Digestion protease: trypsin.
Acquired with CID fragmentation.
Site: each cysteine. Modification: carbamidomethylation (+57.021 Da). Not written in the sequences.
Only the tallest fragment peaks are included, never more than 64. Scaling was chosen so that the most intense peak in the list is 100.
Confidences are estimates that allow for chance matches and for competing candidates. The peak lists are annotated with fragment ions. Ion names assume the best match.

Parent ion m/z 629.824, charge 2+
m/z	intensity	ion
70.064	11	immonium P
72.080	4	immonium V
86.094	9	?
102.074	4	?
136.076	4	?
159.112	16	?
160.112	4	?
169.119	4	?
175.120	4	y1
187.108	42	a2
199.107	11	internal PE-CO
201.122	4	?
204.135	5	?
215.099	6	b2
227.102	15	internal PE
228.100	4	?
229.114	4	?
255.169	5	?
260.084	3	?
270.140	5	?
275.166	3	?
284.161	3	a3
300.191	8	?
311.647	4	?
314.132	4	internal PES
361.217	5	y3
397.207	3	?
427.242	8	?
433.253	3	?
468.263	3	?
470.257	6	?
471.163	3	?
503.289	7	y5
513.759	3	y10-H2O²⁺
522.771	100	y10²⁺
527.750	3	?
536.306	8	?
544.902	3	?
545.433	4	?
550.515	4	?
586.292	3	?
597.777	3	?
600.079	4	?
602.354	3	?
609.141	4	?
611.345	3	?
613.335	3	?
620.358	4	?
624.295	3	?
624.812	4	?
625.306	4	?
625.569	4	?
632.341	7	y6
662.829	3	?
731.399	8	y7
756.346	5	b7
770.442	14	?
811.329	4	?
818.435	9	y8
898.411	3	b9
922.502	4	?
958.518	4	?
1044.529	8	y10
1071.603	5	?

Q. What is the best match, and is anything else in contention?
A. DVPESVEAAVSR
Chance of being right: 90%

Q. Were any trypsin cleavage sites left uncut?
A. None were missed.